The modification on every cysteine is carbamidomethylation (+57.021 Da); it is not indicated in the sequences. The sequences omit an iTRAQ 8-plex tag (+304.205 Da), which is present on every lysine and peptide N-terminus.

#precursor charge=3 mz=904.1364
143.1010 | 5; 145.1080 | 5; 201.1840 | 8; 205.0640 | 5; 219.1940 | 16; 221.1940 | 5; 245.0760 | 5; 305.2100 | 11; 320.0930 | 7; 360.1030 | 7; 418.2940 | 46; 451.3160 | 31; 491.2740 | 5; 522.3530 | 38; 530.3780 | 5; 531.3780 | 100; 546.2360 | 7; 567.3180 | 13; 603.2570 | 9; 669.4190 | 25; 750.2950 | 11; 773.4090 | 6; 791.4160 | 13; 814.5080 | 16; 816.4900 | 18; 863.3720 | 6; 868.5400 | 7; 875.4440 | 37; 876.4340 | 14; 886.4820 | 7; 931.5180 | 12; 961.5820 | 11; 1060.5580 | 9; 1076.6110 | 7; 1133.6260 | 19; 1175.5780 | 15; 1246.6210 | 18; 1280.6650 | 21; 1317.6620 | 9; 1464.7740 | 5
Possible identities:
- LLPWFDGM[+15.9949]LAADEDFFAK - very strong, 99%
Elemental formula: C114[13C]14H188N26[15N]2O34S; Mass error: -3.7 ppm; Cleavages seen: 16 of 17; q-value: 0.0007; Taxon: Phaeodactylum tricornutum; Measured neutral mass: 2709.387 Da; Order taken from the database: P3-W4
Matched peaks:
205.0640	internal-GM[+15.9949]
245.0760	internal-DE
305.2100	tag ion
360.1030	internal-DED
418.2940	b1
451.3160	y1
522.3530	y2
531.3780	b2
546.2360	internal-PWFD
603.2570	internal-PWFDG
669.4190	y3
814.5080	b4
816.4900	y4
931.5180	y5
961.5820	b5
1060.5580	y6
1076.6110	b6
1133.6260	b7
1175.5780	y7
1246.6210	y8
1280.6650	b8
1317.6620	y9
1464.7740	b10

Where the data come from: The sample comes from Phaeodactylum tricornutum. The sample: material: cells. Cleaved with trypsin. What were the spectra measured on? LTQ Orbitrap Velos.